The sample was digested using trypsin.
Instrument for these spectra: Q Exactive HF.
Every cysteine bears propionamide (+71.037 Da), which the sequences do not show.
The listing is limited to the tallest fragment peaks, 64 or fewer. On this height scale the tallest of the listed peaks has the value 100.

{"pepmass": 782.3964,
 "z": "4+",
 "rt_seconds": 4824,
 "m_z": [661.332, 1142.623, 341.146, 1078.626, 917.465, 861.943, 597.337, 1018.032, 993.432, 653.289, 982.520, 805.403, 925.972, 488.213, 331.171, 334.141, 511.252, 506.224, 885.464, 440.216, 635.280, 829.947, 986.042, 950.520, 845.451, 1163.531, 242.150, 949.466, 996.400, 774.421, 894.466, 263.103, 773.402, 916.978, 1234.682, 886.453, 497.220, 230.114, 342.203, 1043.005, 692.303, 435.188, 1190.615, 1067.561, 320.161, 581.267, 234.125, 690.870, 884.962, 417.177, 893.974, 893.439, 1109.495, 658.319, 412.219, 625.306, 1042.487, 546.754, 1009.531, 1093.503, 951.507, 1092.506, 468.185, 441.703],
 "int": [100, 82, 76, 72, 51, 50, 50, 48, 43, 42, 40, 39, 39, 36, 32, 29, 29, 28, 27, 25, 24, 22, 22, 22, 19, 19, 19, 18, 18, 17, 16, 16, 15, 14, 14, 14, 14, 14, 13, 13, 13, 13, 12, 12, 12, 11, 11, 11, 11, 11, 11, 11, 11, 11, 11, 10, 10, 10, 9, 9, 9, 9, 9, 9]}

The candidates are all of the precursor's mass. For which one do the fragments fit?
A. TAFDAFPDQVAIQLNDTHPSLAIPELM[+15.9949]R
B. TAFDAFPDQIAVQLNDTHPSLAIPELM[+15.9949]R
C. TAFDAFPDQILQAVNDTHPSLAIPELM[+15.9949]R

A
Ion matches (b and y): 19 for A, 15 for B and 13 for C.

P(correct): 0.99
Ion assignments: y5+ = 661.33, y5++ = 331.17, y6+ = 774.42, y7+ = 845.45, y10+ = 1142.62, y12++ = 690.87, y14++ = 805.40, y15++ = 861.94, y16++ = 925.97, y17++ = 982.52, y18++ = 1018.03, y19++ = 1067.56, b3+ = 320.16, b4+ = 435.19, b5+ = 506.22, b6+ = 653.29, b9+ = 993.43, b10+ = 1092.51, b11+ = 1163.53, y5-CH4SO+ = 597.34, y10-CH4SO+ = 1078.63, y14-CH4SO++ = 773.40, y15-CH4SO++ = 829.95, y16-CH4SO++ = 893.97, y16-H2O++ = 916.98, y16-NH3++ = 917.47, y17-CH4SO++ = 950.52, y18-CH4SO++ = 986.04, y18-NH3++ = 1009.53, b4-H2O+ = 417.18, b5-H2O+ = 488.21, b6-H2O+ = 635.28, IQ internal = 242.15, FD internal = 263.10, AFD internal = 334.14, PDQ internal = 341.15, PDQV internal = 440.22, NDTH internal = 468.19, PDQVA internal = 511.25, b10+ M+1 = 1093.50